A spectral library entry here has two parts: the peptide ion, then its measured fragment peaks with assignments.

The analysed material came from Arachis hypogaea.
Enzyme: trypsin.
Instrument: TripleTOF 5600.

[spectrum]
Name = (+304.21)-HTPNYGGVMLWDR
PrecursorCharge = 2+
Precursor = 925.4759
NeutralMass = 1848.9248
# m/z	相対強度	帰属
141.0913	38
141.1006	62
143.1026	175
145.1037	158
147.1078	82
157.1017	38
159.0869	46
163.1113	49
175.1180	396	y1
196.0872	33
201.1825	277
203.1829	54
205.1899	36
212.1004	41	int. PN
219.1899	240
221.1908	44
223.2002	42
273.1230	42	y2-17
305.2025	41
305.2160	118
325.1264	33
375.1689	43
404.2757	56
413.2709	36
414.2733	295	a1
442.1693	39
442.2705	666	b1
443.2638	47
451.3141	62
459.1969	67	y3-17
471.2939	37
476.2234	72	y3
498.2830	33
499.2855	364
515.3129	78
515.3376	47
516.2571	36	b7^2+
525.2823	75
525.3021	240	b2-18
525.3286	34
543.2975	89
543.3210	423	b2
572.2686	41
588.2779	49	int. PNYGGV
589.3064	60	y4
624.3997	41
644.3149	35
704.4233	69
720.3458	54	y5
754.4120	49	b4
817.4872	162
817.5240	67
865.5493	36
876.4141	43
903.4429	38
903.4659	36
916.4147	60
916.4544	298	precursor-18^2+
916.4882	165
916.9291	110
933.4362	59
933.4602	118	y8
933.5138	41
1046.4849	44
1097.5415	36
1130.5757	67
1130.5798	66	b8
1133.4868	56
1165.6268	56
1193.5500	66	y10-17
1210.5620	69	y10
1210.6023	54
1261.6720	38
1289.6273	51
1290.6082	77	y11-17
1307.5779	393
1307.6099	999	y11
1307.6494	534
1307.6909	99
1309.6298	45
1353.6168	46
1364.6052	51
1364.6442	110
1364.6713	85
1364.7080	51
1371.6661	85
1373.7053	38
1391.6493	45	y12-17
1408.6515	421	y12
1408.6926	353
1408.7247	135
1409.6219	75
1410.6775	51
1418.6547	40
1587.6597	58
1612.7120	72
1614.7628	36
1629.7343	44
1631.6932	51
1631.7584	46
Posterior probability: 0.99

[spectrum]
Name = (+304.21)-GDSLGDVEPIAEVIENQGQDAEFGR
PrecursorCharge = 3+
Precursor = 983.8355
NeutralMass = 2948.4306
# m/z	相対強度	帰属
141.1000	152
147.1075	107
163.1036	101
169.0990	215
175.1195	155	y1
183.1473	122
186.0890	101
186.1230	111
201.0904	101
201.1843	152
202.0892	173
204.0941	103
211.1451	111
219.1918	128
255.1156	162
273.1326	213
297.1565	999
299.1740	191
305.2137	128	tag ion
340.1619	103
354.1743	489
354.1981	92
370.1834	132
379.2071	226	y3
395.2359	91
398.2055	93
411.2170	209
412.2458	94
422.2421	172
439.2607	315
439.2791	284
450.2311	174
451.3197	213
452.2839	134
467.2593	458
468.2782	81
477.2515	187
489.3306	80
535.3319	63
551.2604	61
552.3315	81
564.3122	121
566.3519	74
569.2724	91
579.2769	152
579.2991	225	y5
580.3383	267
580.3622	112
589.3530	84
608.2719	93
626.2934	519
626.3291	102
694.3218	70	y6
695.3730	106
711.4081	92
711.4464	132
712.4452	142
739.3578	63
766.3950	73
789.4373	71
848.4188	70
849.3955	283
849.4280	224	b6
849.4592	284
879.3856	121	y8
879.4149	60	y16-18^2+
880.4073	160
881.4332	71
883.4288	91
948.4389	60
948.4802	192	b7
949.5474	63
965.4647	90
974.5215	114
1010.4593	203
1010.4995	154
1059.5234	85	b8-18
1077.5100	306
1077.5496	326	b8
1077.5807	163
1078.5352	132
1091.5394	63
1109.5402	121
1109.5823	101
1121.4598	80
1121.5299	182
1174.6151	76
1181.6410	70
1187.6162	68
1233.4973	100	y11-17
1250.5219	279	y11
1250.5818	86
1253.6718	70
1287.6218	60
1287.6985	76	b10
1327.6594	85
1363.6212	131	y12
1363.6782	60
1364.6426	103
1487.7727	60	b12
Posterior probability: 0.99

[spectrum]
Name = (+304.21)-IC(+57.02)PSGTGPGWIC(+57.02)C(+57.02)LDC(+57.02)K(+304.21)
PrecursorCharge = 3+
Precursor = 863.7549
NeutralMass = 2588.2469
# m/z	相対強度	帰属
130.0605	118
132.0814	171
133.0428	182	imm. C(cam)
138.0371	118
141.0930	160
143.1018	485
145.1007	149
145.1113	175
147.1082	172
155.0809	150
159.0912	999	imm. W
163.1054	182
178.0645	193
201.1823	761
203.1839	279
219.1878	398
221.1927	182
246.1272	192
255.0998	133
274.1273	150
304.2261	140
305.2096	451	tag ion
313.1640	172
321.0707	204
325.1528	96
341.1492	117
341.1645	146
343.1393	127
388.2797	88
389.1505	95	int. C(+57.02)LD
390.2836	85
393.1492	117
411.2393	88
417.2935	85
418.2812	279
418.3009	743	b1
433.2743	128
434.1503	152	int. IC(+57.02)C(+57.02)
451.3116	389	y1
451.3337	130
480.2461	123
487.3094	188
536.2480	75
549.1747	131	int. C(+57.02)C(+57.02)LD
550.3314	213	a2
554.2491	97
559.2191	80
578.3094	486
578.3248	454	b2
578.3455	150
611.3367	387	y2
611.3612	280
636.3082	85
659.3265	109
661.3882	281
712.3333	106
726.3520	107
726.3753	399	y3
726.3934	96
740.3291	127
744.3907	130	b4-18
759.5451	207
762.3904	123
762.4238	85	b4
808.3956	96
808.4401	96
819.4287	289	b5
839.4376	139
840.4618	104
872.3686	88
876.4364	106
892.4714	95
902.4680	95	b6-18
920.4814	289	b6
933.4586	80
949.5458	77
959.4667	186
977.4814	388
977.5063	474	b7
978.5392	107
999.4822	294	y5
1065.6373	131
1075.5433	77
1112.6127	77
1113.5641	117	b9-18
1131.5355	246
1131.5852	665	b9
1131.6281	96
1159.4889	96
1159.5236	343	y6
1159.5674	118
1161.5011	125
1272.5851	193	y7
1272.6365	96
1272.6542	113
1289.6450	162
1317.6426	96	b10
1318.6582	202
1430.7200	85	b11
1727.0239	181
Posterior probability: 0.99

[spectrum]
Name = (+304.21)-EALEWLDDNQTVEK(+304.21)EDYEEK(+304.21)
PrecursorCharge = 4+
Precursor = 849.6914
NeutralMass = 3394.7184
# m/z	相対強度	帰属
130.0651	78
136.0762	104	imm. Y
141.0970	49
143.1051	93
145.1046	116
145.1152	45
159.0913	409	imm. W
161.1111	49
163.1042	69
201.1844	332
203.1848	101
205.1908	69
219.1952	236
221.1945	90
223.2011	42
231.0655	41
255.0872	42
305.2049	110
305.2203	72
316.1299	47
326.1588	42
406.2675	47	a1
434.2501	260	b1
451.2990	91
451.3204	235	y1
467.2389	47
475.2894	65
505.2676	60
505.2939	355	b2
552.3565	95
552.3797	60
556.2015	45
562.3507	65	y2-18
580.3522	90	y2
580.3734	72
590.3624	51
590.3800	47	a3
618.3651	288	b3
618.3893	200
653.2493	39
691.3884	48	y3-18
709.3792	54
709.4280	54
721.4069	42
739.3704	45
747.3909	104
747.4158	999	b4
748.3987	272
748.4467	60
764.4337	40
806.4202	45
839.4316	95	y8^2+
844.4254	89
844.4644	99
853.5156	54
872.4496	77	y4
872.4973	80
888.9802	45	y9^2+
889.4839	121
905.5060	83
906.4758	44
915.4719	39	b5-18
933.4859	128	b5
933.5141	170
934.4694	42
939.5142	96	y10^2+
949.5628	65
987.5156	57
988.4951	58
1006.5445	39
1046.5952	41	b6
1046.6216	48
1047.5933	59
1099.5371	46
1116.5154	77	y6
1117.5793	47
1160.5999	53
1161.5883	49	b7
1161.6504	44
1175.5601	68	y14^2+
1175.6089	42
1176.0814	51
1358.7697	48
1390.6934	48	b9
1396.7031	40
1518.7385	65	b10
1548.7599	44
1548.8542	44	y7
1572.9083	47
1584.7363	44
1602.7479	42	b11-17
1677.8989	74	y8
1698.9908	140
1699.9176	140
1700.0220	93
1700.0863	53
1700.8824	131
1776.8788	60
1877.9667	173	y10
2333.1365	93	y14-17
Posterior probability: 0.99